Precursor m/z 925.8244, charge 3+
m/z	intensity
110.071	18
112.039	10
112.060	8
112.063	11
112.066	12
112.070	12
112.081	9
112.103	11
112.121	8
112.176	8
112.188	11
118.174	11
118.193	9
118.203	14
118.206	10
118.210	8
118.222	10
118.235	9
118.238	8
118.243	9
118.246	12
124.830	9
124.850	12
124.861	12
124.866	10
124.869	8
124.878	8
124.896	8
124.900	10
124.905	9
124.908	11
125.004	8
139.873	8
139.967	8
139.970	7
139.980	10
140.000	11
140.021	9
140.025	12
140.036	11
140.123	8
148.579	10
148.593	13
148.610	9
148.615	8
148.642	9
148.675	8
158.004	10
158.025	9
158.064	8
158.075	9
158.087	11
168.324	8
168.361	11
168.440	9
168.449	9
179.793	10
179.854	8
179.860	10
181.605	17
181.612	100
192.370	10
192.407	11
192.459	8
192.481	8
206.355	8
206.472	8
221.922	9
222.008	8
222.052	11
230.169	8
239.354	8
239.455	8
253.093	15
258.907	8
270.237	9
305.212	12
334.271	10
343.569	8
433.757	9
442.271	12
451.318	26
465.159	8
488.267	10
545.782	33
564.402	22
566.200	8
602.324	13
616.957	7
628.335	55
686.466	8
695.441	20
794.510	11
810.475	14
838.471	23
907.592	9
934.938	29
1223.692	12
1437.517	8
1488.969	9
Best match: [TMTpro]-HADPLHDLSFDNSDLVMLK[TMTpro] - high
Modifications: a TMTpro tag on the N-terminus and a TMTpro tag on K19; Chemical formula: C111[13C]14H197N27[15N]4O37S; Mass error: -1.6 ppm; Cleavages seen: 12 of 18; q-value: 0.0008; Organism: Homo sapiens; Order not fixed by the main ion series: A2-D3, P4-L5, S9-D11, N12-D14
Peak assignments:
ion	m/z
b3	628.335
b7²⁺	545.782
b14²⁺	934.938
y1	451.318
b5	838.471
y2	564.402
y3	695.441
immonium H	110.071
a5	810.475
b8²⁺	602.324
tag ion	305.212
y8	1223.692
b1	442.271
y4	794.510
b6²⁺	488.267
y5	907.592

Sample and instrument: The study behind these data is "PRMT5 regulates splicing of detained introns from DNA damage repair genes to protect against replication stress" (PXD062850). Taxon: Homo sapiens. Experimental condition: material: Merkel cell carcinoma cells. Enzyme used for proteolysis: trypsin. Data were collected with HCD fragmentation on Orbitrap Eclipse.